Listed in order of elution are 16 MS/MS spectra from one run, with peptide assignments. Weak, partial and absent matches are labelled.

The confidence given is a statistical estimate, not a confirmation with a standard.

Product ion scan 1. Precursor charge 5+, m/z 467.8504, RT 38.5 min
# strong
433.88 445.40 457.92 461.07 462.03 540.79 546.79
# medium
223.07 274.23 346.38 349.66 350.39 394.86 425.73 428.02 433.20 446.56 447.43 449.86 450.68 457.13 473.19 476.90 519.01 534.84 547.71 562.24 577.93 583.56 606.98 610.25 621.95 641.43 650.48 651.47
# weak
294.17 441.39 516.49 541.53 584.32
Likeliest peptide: VRGC[Carbamidomethyl]PQEKEQSFTIKPVGFK (confidence 99%)
What each peak is:
294.17  y2
445.40  y8^2 or a4
461.07  y12^3
473.19  b4
519.01  y9^2
606.98  b10^2
621.95  y16^3
641.43  b11-H2O^2
650.48  b11^2

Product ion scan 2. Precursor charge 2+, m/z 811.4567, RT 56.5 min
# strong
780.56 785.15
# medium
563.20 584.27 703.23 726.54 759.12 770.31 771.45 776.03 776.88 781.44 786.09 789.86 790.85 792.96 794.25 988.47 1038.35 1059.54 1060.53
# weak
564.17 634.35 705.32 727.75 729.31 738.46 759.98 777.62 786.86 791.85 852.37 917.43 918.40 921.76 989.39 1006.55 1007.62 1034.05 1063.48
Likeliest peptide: GIVGHVAAFGEPLNIK (confidence 90%)
What each peak is:
563.20  b6
564.17  b6 13C
584.27  y5
634.35  b7
705.32  b8
770.31  y7
771.45  y7 13C
852.37  b9
917.43  y8
918.40  y8 13C
988.47  y9
989.39  y9 13C
1038.35  b11
1059.54  y10
1060.53  y10 13C

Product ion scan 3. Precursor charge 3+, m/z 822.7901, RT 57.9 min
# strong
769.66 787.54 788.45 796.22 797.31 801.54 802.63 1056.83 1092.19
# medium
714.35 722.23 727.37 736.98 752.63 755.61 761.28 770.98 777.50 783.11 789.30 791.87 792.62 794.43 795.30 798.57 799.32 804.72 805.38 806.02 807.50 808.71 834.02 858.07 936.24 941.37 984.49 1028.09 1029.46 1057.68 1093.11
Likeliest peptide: SPVAGSSTILVAQVQVDKPVSDLR (confidence 90%)
What each peak is:
769.66  b16^2
777.50  y14^2
834.02  y15^2
1028.09  y19^2
1056.83  y20^2
1092.19  y21^2

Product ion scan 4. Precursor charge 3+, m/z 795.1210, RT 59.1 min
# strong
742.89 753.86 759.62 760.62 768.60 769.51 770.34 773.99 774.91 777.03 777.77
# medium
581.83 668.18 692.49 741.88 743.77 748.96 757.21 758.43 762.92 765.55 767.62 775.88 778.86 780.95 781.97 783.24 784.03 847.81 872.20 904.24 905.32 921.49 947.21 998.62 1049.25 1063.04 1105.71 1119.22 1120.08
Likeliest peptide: IRTNLLQVC[Carbamidomethyl]ERIPTISTQLK (confidence 90%)
What each peak is:
692.49  b11^2
748.96  b12^2
921.49  b8-NH3
1063.04  b18^2
1119.22  b19^2

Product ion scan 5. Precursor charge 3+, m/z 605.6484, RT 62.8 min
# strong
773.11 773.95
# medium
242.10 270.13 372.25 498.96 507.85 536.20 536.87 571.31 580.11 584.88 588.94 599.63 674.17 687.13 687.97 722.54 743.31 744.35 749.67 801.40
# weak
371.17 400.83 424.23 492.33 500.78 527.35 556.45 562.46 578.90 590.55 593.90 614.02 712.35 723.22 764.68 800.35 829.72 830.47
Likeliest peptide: QPKAM[Oxidation]DGGGRQGLSVAAR (confidence 70%); QP[Oxidation]KAMDGGGRQGLSVAAR (confidence 20%)
What each peak is for the leading candidate:
599.63  precursor-H2O^3
687.13  b6 or y14-H2O^2
722.54  y15-H2O^2

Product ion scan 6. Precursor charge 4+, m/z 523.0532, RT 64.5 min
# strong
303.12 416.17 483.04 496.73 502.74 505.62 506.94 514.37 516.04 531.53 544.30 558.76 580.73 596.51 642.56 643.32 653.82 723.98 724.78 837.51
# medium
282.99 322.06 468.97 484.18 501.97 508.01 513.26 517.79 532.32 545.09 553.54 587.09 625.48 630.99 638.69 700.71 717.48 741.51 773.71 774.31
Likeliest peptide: RELIYRLPEIYVQLQR (confidence 90%)
What each peak is:
303.12  y2
416.17  y3
483.04  b11^3
544.30  y4
642.56  b10^2
723.98  b11^2
773.71  b12^2

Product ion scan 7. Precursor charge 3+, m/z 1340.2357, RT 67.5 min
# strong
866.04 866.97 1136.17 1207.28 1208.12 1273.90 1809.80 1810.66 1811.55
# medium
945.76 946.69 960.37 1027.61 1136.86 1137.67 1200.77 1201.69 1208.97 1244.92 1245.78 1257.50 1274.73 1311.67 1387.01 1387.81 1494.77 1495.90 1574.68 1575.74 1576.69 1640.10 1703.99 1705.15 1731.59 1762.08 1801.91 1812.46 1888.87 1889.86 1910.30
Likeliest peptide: SLSLPDEEC[Carbamidomethyl]SEVC[Carbamidomethyl]LEGC[Carbamidomethyl]YC[Carbamidomethyl]PPGLYQDERGDC[Carbamidomethyl]VPK (confidence 90%)
What each peak is:
866.04  y15^2
960.37  y8
1027.61  y17^2
1136.17  y19^2 or b19-H2O^2
1200.77  y20^2
1207.28  y30^3
1244.92  y31^3
1257.50  y21^2
1273.90  y32^3
1387.01  y23^2
1494.77  y25^2
1574.68  y26^2
1703.99  y28^2
1809.80  y30^2

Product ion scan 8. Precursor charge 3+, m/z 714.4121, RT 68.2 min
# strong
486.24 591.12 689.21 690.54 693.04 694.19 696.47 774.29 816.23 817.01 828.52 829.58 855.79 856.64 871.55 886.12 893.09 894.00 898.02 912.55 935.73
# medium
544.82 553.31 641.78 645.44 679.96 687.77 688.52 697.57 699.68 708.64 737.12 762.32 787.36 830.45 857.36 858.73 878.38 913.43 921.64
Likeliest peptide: ISRPIAPIFIRDFETLPR (confidence 60%); anything else (confidence 40%)
What each peak is:
486.24  y4
690.54  b12^2
708.64  precursor-H2O^3
762.32  y6
828.52  b14^2
893.09  y15^2
935.73  b16^2

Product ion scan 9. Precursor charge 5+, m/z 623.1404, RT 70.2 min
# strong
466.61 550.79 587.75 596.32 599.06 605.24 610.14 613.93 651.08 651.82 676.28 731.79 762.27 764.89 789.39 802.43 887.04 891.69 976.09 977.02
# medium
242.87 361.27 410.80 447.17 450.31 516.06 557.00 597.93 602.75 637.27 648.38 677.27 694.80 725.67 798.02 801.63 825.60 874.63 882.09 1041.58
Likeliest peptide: SRPHENVVVSPHGIASILGMLQLGADGKTK (confidence 90%)
What each peak is:
361.27  b6^2
410.80  b7^2
516.06  y10^2
651.08  b19^3
676.28  y7
677.27  y7 13C
731.79  y22^3
764.89  y23^3
789.39  y8
798.02  y24^3
802.43  b7-H2O or y16^2
825.60  b16-H2O^2
882.09  b17-H2O^2
887.04  y18^2
976.09  b19^2
1041.58  b20^2

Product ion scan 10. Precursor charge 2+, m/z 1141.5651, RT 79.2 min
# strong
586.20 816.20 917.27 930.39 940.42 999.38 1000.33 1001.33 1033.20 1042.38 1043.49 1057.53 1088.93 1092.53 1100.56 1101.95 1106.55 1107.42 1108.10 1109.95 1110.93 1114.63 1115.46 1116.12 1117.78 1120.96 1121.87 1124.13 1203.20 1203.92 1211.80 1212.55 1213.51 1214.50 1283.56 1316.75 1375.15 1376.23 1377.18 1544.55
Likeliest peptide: APPEGDSDLATWLLTEPDVQK (confidence 55%); anything else (confidence 45%)
What each peak is:
586.20  y5
816.20  y7
1042.38  y9
1057.53  y19^2

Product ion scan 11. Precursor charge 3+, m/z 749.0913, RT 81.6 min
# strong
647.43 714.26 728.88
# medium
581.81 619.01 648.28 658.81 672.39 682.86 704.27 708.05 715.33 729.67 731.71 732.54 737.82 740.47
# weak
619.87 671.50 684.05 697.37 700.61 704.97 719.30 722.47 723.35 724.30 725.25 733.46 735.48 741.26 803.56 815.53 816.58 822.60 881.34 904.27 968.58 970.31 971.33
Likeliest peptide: YYLSLLQQPVQQSLLLGGPK (confidence 60%); anything else (confidence 40%)
What each peak is:
682.86  y13^2
697.37  y7
731.71  b12^2
881.34  b7

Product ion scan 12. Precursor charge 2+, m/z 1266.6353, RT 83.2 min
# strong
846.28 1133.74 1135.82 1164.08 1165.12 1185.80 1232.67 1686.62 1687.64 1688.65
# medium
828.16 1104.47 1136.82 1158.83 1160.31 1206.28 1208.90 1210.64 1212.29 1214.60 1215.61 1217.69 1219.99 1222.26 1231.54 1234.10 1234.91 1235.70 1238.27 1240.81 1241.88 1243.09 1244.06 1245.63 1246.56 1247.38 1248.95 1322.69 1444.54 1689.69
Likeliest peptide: LSLVC[Carbamidomethyl]DSAPGPITM[Oxidation]DLTGDLEALK (confidence 60%); anything else (confidence 40%)
What each peak is:
828.16  b8-H2O
846.28  b8 or y8
1686.62  y16 or b16

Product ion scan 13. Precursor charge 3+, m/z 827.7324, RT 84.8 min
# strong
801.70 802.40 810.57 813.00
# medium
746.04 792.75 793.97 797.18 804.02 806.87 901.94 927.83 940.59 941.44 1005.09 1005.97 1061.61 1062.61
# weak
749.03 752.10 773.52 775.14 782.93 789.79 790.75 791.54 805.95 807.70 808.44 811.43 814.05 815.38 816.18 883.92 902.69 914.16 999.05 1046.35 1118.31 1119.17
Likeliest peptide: DMLLELEEQLAESQRQYEEK (confidence 90%)
What each peak is:
806.87  b14-H2O^2 or b14-NH3^2
810.57  y13-H2O^2
1005.09  y16^2
1061.61  y17^2

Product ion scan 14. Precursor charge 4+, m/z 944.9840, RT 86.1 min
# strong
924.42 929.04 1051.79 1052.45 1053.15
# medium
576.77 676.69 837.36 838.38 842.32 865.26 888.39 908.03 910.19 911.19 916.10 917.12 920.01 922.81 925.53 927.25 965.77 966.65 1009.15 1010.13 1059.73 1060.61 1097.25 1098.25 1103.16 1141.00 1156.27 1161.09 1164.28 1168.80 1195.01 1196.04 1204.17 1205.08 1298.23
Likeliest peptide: SSIAELNNNIQSVSDTSSVTFQYLTLLKDM[Oxidation]WKK (confidence 90%)
What each peak is:
837.36  b16^2
924.42  b18^2
1009.15  y16^2
1052.45  y17^2
1059.73  y27^3 or y8-H2O
1098.25  b21^2
1103.16  y18^2
1161.09  y19^2
1204.17  y20^2

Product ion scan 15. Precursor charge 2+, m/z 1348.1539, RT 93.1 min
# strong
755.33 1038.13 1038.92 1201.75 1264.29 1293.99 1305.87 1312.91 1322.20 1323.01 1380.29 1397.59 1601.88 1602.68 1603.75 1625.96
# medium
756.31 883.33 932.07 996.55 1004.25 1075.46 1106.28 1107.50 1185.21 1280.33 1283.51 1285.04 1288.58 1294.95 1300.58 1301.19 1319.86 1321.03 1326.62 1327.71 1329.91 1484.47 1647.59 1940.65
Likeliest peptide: M[Oxidation]SEQLNDLTYDMEILQPLLEQR (confidence 90%)
What each peak is:
755.33  y6
756.31  y6 13C
883.33  y7
996.55  y8
1326.62  b11
1327.71  b11 13C
1484.47  y12
1647.59  y13
1940.65  b16

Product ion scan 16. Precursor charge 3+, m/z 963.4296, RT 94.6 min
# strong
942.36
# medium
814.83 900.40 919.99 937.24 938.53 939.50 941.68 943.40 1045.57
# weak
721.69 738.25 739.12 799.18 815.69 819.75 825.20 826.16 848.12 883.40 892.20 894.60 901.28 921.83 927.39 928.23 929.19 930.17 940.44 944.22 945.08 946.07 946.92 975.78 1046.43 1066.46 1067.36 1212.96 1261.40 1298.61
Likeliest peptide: STDYANFYQGLWDC[Carbamidomethyl]TGALSDELSFK (confidence 90%)
What each peak is:
738.25  y6
799.18  b7
814.83  y14^2
825.20  y7
938.53  y8
939.50  y8 13C
1045.57  y18^2
1066.46  y10

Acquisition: The protein sample was treated with trypsin for digestion. Note that fragmentation was by CID. Fragments were measured at unit resolution, so match them within 0.5 m/z.